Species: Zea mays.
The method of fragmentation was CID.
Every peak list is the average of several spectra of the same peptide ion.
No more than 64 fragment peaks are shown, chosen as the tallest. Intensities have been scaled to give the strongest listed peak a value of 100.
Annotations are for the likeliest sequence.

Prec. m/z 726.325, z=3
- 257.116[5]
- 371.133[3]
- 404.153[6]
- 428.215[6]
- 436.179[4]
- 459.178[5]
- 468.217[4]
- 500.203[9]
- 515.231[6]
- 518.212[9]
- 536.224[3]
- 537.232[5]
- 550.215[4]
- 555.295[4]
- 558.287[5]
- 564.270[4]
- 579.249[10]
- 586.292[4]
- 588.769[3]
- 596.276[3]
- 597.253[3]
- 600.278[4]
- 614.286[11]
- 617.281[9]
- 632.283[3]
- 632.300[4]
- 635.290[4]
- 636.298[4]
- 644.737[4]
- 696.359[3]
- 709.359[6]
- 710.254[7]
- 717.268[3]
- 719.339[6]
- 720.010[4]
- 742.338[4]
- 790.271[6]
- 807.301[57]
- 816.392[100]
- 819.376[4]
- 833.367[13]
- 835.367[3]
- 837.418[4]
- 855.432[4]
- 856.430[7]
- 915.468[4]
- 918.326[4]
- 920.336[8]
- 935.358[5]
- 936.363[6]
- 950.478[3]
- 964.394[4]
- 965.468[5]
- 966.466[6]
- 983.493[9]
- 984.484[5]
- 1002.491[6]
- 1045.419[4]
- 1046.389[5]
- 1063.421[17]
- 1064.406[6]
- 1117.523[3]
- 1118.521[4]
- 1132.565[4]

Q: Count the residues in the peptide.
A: 18 amino acid residues.

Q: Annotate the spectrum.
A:
m/z 436.179: y3 +EC[Carbamidomethyl]K
m/z 550.215: y4 +N
m/z 710.254: y5 +C[Carbamidomethyl]
m/z 807.301: y6 +P
m/z 404.153: y6(2+)
m/z 935.358: y7 +Q
m/z 1063.421: y8 +Q
m/z 614.286: b6
m/z 855.432: b8 +IQ
m/z 983.493: b9 +Q
m/z 790.271: y6-NH3
m/z 918.326: y7-NH3
m/z 459.178: y7-H2O(2+)
m/z 1045.419: y8-H2O
m/z 1046.389: y8-NH3
m/z 717.268: y11-NH3(2+)
m/z 596.276: b6-H2O
m/z 597.253: b6-NH3
m/z 709.359: b7-H2O
m/z 837.418: b8-H2O
m/z 965.468: b9-H2O
m/z 966.466: b9-NH3
m/z 586.292: a6
m/z 984.484: b9 M+1
m/z 1064.406: y8 M+1

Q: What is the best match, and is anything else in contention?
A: QLGPSMIQQMQQPC[Carbamidomethyl]NEC[Carbamidomethyl]K 99%

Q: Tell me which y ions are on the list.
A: y3, y4, y5, y6, y7 and y8.